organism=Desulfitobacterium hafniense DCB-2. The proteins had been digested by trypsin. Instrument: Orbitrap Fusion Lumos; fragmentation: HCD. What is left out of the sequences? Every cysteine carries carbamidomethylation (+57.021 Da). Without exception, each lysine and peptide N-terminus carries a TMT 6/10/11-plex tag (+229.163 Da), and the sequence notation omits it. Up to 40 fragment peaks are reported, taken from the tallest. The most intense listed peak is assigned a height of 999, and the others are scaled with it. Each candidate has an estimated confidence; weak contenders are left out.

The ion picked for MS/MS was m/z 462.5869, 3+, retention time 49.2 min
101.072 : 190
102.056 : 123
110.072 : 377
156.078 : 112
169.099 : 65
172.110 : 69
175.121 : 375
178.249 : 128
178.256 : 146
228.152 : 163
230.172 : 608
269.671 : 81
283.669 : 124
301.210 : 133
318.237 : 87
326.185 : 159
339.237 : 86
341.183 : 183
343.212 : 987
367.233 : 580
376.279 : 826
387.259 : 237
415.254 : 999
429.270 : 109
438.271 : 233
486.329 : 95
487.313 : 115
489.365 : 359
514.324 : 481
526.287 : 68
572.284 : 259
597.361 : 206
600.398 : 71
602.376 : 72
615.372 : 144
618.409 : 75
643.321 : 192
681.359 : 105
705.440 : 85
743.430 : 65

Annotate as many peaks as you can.
175.121 (y1 +R) | 343.212 (y3 +PA) | 172.110 (y3^2) | 572.284 (y6 +GGD) | 643.321 (y7 +A) | 415.254 (b2 +NA) | 514.324 (b3 +V) | 615.372 (b4 +T) | 743.430 (b5 +Q) | 326.185 (y3-NH3) | 597.361 (b4-H2O) | 387.259 (a2) | 486.329 (a3) | 169.099 (int(PA)) | 101.072 (imm. Q) | 230.172 (whole tag)

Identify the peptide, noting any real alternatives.
* NAVTQAGGDPAR	almost certain, 98%

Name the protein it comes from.
Urocanate reductase (Dhaf_3960, B8FSI5), residues 120 to 131.

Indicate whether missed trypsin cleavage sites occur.
Count: 0.

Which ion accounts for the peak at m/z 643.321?
Identity of m/z 643.321: y7 - the last 7 residues (AGGDPAR), charge 1+.